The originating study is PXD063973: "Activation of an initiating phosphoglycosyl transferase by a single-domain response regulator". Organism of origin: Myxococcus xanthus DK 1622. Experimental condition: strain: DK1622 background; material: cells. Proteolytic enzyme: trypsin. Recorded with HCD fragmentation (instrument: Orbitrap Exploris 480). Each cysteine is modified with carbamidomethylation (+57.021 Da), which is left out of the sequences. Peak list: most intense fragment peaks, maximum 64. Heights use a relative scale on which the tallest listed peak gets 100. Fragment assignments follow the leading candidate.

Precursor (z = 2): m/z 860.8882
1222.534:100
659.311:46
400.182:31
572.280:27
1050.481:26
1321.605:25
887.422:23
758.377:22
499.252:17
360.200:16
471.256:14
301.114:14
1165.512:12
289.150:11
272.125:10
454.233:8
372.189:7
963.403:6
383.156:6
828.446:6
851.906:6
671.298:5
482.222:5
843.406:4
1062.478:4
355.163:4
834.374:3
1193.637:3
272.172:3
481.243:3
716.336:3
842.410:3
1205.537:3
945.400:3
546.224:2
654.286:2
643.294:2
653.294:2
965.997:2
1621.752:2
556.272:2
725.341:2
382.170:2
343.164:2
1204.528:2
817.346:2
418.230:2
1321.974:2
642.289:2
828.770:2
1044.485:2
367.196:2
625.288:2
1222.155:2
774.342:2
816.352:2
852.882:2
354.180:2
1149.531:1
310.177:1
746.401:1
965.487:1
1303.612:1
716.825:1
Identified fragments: 360.200 [y3 +GQR], 572.280 [y5 +PD], 659.311 [y6 +S], 758.377 [y7 +V], 887.422 [y8 +E], 1050.481 [y9 +Y], 1165.512 [y10 +D], 1222.534 [y11 +G], 1321.605 [y12 +V], 725.341 [y13++ +Q], 272.125 [b3 +VGD], 400.182 [b4 +Q], 499.252 [b5 +V], 556.272 [b6 +G], 671.298 [b7 +D], 834.374 [b8 +Y], 963.403 [b9 +E], 1062.478 [b10 +V], 642.289 [y6-NH3], 1204.528 [y11-H2O], 716.336 [y13-H2O++], 716.825 [y13-NH3++], 774.342 [y14-NH3++], 382.170 [b4-H2O], 383.156 [b4-NH3], 481.243 [b5-H2O], 482.222 [b5-NH3], 653.294 [b7-H2O], 816.352 [b8-H2O], 817.346 [b8-NH3], 945.400 [b9-H2O], 372.189 [a4], 471.256 [a5], 301.114 [int GDQ], 343.164 [int DQV], 1205.537 [y11-H2O isotope]
Leading candidate: VGDQVGDYEVSPDGQR (almost certain)
Elemental formula: C71H109N21O29
Monoisotopic mass: 1719.7700 Da
Precursor error: -4.7 ppm
Explained intensity: 85%
Bond coverage: 10 of 15
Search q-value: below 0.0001
Protein match: Adventurous gliding motility protein AglU (aglU, Q1D806)
Position in protein: 247-262
Protein's organism: Myxococcus xanthus
Order not fixed by the main ion series: V1-D3, P12-D13, G14-R16